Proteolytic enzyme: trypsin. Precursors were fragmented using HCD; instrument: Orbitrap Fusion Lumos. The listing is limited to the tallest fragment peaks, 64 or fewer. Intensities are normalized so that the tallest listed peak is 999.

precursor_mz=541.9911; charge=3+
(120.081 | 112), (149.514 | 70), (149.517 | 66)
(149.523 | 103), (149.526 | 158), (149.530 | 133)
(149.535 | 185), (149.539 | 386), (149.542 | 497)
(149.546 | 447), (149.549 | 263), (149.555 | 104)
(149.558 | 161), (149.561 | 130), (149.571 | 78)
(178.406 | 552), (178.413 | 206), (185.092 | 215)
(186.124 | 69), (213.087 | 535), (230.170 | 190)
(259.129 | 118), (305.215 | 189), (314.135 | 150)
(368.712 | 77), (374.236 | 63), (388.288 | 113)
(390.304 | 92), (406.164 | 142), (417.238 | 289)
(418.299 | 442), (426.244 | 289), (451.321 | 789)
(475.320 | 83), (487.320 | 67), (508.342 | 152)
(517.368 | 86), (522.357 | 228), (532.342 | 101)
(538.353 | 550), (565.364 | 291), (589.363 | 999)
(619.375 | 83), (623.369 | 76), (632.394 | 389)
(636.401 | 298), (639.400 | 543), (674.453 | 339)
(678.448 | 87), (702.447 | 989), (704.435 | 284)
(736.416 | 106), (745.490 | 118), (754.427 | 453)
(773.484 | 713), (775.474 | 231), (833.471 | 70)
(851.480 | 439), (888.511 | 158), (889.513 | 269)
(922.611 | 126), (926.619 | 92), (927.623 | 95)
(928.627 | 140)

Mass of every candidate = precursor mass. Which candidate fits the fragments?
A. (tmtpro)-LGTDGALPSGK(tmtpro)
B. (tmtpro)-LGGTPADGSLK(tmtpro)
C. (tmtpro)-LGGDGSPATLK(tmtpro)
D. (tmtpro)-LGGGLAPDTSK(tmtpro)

Best fit: D

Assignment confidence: almost certain
Annotation: y1+ at 451.32; y2+ at 538.35; y3+ at 639.40; y4+ at 754.43; y5+ at 851.48; y5++ at 426.24; b1+ at 418.30; b2+ at 475.32; b3+ at 532.34; b4+ at 589.36; b5+ at 702.45; b6+ at 773.48; y4-H2O+ at 736.42; y4-H2O++ at 368.71; y5-H2O+ at 833.47; y5-H2O++ at 417.24; a1+ at 390.30; a5+ at 674.45; a6+ at 745.49; internal-PD-CO at 185.09; internal-PD at 213.09; internal-PDT at 314.14; whole tag at 305.22